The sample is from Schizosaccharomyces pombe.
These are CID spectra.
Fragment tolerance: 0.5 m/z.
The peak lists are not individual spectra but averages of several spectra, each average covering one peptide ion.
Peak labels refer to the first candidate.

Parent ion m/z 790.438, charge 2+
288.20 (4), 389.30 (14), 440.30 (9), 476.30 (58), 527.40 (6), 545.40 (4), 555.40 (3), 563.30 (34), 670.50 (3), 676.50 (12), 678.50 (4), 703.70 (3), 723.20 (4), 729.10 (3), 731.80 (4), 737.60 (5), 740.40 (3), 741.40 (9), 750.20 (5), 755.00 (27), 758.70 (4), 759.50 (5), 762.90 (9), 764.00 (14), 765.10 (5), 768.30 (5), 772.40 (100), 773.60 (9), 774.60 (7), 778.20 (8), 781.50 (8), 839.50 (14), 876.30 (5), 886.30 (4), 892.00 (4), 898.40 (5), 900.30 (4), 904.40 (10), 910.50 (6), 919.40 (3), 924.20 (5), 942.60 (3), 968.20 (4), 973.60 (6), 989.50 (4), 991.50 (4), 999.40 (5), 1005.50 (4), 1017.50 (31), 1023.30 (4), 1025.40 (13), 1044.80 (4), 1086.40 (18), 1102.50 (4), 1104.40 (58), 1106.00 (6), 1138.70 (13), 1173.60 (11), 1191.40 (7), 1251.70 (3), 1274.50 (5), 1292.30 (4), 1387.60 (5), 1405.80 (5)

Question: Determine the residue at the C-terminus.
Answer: R, that is, arginine.

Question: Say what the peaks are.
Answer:
mz,ion
1104.40,b11
476.30,y4
563.30,y5
1017.50,b10
755.00,y14^2+
1086.40,b11-18
389.30,y3
839.50,y7
1138.70,y10
1025.40,y9
676.50,y6
1173.60,b12-18
904.40,b9
741.40,b8
781.50,precursor-18^2+
910.50,y8
527.40,a6
1274.50,b13-18
999.40,b10-18
1405.80,b14
1387.60,b14-18
288.20,y2
545.40,y5-18
670.50,b7
555.40,b6
1251.70,y11

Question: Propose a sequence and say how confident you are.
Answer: AVSAIIDAYLSSTLR
Assignment confidence: secure, 99%
Other contenders: none found

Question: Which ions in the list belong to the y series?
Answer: y2, y3, y4, y5, y6, y7, y8, y9, y10, y11 and y14.

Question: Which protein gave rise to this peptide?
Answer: Uncharacterized protein C11D3.14c (SPAC11D3.14c, Q10093), residues 231 to 245.

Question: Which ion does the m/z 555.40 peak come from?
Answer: The m/z 555.40 peak is b6, meaning the first 6 residues (AVSAII), charge 1+.

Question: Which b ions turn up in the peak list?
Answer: b6, b7, b8, b9, b10, b11 and b14.